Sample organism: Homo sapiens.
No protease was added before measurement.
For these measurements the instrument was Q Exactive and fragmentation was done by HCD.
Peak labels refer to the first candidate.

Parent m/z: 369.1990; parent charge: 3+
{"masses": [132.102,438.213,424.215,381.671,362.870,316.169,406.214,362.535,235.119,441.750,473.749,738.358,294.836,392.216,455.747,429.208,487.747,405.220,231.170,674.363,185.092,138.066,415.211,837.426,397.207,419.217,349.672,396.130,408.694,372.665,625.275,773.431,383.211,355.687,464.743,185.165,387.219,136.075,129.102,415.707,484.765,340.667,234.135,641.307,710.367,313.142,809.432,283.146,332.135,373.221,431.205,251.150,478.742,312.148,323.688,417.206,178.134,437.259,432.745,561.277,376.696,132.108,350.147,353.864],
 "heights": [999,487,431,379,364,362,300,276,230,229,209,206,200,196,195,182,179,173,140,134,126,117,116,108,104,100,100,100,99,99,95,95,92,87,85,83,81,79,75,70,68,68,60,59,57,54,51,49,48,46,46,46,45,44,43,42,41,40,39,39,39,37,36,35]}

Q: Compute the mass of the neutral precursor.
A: 1104.575 Da, the result of (m/z minus 1.00728) times 3.

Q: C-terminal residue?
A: Leucine or isoleucine (L/I).

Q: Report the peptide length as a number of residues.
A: Number of residues: 9.

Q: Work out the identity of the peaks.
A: y1 +L 132.102, y2 +V 231.170, y8++ 484.765, b2 +HP 235.119, b3 +D 350.147, b5 +KM(ox) 625.275, b5++ 313.142, b6++ +H 381.671, b7++ +L 438.213, b8++ +V 487.747, b3-H2O 332.135, b5-CH4SO 561.277, b6-H2O++ 372.665, b7-H2O++ 429.208, b8-H2O++ 478.742, int(PDKM(ox)HL) 738.358

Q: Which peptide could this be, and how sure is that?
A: HPDKM(ox)HLVL - firm